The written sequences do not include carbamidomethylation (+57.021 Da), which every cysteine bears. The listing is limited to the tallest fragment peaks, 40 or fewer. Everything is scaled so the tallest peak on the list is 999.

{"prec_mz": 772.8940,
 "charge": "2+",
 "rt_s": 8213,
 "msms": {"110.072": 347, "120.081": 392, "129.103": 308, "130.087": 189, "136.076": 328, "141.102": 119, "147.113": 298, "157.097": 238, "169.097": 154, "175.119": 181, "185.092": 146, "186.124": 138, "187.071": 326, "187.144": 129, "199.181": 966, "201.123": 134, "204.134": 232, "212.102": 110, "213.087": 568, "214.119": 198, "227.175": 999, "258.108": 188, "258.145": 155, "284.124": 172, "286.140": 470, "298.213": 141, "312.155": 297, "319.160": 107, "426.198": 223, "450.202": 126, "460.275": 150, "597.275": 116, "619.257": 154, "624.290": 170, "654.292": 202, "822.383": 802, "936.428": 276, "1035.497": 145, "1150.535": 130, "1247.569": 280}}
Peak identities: 147.113 -> y(1) +K; 204.134 -> y(2) +G; 319.160 -> y(3) +D; 450.202 -> y(4) +M; 597.275 -> y(5) +F; 654.292 -> y(6) +G; 822.383 -> y(8) +PA; 936.428 -> y(9) +N; 1035.497 -> y(10) +V; 1247.569 -> y(12) +PD; 624.290 -> y(12) 2+; 227.175 -> b(2) +LL; 298.213 -> b(3) +A; 129.103 -> y(1)-H2O; 130.087 -> y(1)-NH3; 186.124 -> y(2)-H2O; 199.181 -> a(2); 141.102 -> internal AP-CO; 169.097 -> internal AP; 185.092 -> internal PD-CO; 212.102 -> internal NP; 213.087 -> internal PD; 214.119 -> internal VN; 284.124 -> internal APD; 312.155 -> internal PDV; 426.198 -> internal PDVN; 619.257 -> internal PAGFMD; 120.081 -> Imm-F
Proposed peptide: LLAPDVNPAGFMDGK (prob. 0.99)
Modifications: none
Formula: C69H109N17O21S
Mass error: +1.9 ppm
Share of listed intensity explained: 74%
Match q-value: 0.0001
Residues the ladder does not order: P4-D5, P8-A9

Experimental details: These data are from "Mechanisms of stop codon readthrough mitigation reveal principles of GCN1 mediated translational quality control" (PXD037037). Species in the dataset: Caenorhabditis elegans and Homo sapiens. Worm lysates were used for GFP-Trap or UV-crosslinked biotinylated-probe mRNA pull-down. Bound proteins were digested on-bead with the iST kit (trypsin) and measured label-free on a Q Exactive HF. Digestion was done with trypsin. Data were collected with HCD fragmentation on Q Exactive HF.